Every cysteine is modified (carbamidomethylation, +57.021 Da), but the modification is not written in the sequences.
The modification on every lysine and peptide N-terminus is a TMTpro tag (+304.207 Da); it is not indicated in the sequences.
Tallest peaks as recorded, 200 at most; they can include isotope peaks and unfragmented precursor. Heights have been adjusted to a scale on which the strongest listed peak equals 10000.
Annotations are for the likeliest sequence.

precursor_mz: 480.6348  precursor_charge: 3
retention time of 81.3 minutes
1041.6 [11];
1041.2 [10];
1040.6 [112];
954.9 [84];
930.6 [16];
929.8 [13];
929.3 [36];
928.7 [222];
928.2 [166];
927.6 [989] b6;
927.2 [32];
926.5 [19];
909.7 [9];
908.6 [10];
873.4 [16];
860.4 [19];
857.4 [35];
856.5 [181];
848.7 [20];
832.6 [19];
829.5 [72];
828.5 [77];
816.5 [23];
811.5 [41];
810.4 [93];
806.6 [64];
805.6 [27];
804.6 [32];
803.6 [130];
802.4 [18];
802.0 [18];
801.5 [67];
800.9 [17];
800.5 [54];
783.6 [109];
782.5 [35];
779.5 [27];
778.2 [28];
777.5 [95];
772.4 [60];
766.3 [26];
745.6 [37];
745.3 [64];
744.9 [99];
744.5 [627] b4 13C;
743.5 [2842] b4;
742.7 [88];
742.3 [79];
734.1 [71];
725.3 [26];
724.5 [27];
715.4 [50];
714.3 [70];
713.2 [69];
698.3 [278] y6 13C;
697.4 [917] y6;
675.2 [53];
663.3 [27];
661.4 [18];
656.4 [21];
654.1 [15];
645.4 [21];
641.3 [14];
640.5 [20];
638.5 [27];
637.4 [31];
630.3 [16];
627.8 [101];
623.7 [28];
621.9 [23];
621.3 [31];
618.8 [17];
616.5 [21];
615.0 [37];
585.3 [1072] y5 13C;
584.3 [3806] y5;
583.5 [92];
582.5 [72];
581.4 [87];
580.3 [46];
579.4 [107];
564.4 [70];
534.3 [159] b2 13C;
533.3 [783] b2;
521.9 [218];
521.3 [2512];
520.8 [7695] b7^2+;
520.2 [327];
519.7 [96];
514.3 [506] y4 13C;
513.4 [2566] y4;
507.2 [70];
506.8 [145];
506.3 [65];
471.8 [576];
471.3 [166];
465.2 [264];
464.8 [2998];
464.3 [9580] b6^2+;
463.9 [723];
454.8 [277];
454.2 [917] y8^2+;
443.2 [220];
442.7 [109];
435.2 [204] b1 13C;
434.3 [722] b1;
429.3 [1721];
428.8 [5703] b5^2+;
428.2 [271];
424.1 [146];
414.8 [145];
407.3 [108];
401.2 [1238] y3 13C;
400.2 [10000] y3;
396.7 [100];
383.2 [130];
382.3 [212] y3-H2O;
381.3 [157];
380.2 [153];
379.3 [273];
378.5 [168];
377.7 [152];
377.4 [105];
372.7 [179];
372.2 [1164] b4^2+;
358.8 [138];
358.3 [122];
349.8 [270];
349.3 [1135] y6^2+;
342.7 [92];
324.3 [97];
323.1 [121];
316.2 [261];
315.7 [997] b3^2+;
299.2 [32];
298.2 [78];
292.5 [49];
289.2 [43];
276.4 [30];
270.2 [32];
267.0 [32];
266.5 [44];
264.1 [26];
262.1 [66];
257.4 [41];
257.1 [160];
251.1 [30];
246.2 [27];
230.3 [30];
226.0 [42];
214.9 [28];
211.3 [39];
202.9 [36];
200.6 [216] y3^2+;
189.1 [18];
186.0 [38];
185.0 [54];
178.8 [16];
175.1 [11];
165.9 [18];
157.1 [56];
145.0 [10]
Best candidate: EVPLLAIPQR
Confidence: 99%
Also possible: n/a
Calculated mass: 1438.8832 Da; Mass error: -0.5 ppm; Matched intensity: 75%; Source protein: Oligopeptide transport ATP-binding protein OppF (KY5_5215, A0A291QFJ7); Protein positions: 350-359; Protein's organism: Streptomyces formicae; Neutral mass: 1438.883 Da; Stretches of unproven order: P8-R10

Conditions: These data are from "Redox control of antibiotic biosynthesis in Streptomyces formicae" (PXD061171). The sample derives from Streptomyces formicae. Sample conditions: material: whole-cell biomass; medium: SFM agar; time: 5 days growth. For digestion, trypsin was used. Instrument and fragmentation method: Orbitrap Eclipse, CID. The fragment scans are low resolution (about ±0.5 m/z).